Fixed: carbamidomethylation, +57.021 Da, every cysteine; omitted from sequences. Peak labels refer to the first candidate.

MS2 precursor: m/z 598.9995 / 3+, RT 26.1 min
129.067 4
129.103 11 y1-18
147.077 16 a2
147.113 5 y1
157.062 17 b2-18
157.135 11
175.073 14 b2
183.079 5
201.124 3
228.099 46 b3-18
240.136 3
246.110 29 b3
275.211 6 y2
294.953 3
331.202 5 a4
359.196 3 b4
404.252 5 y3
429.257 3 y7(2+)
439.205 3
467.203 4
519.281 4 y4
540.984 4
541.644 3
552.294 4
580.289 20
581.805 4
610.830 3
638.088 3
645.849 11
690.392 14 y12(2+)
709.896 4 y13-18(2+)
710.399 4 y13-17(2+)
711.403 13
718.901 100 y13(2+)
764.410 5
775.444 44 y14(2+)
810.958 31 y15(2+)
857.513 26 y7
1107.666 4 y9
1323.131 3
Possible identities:
1) SSALGGQSHLPIKDEKK [99%]
Modified residues: none
Monoisotopic mass: 1793.9636 Da
Mass error: +7.3 ppm
Organism: Homo sapiens
Order not shown by the fragments: G6-S8, H9-L10, P11-K13

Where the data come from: Sampled organism(s): Homo sapiens. Spectra were acquired by HCD fragmentation.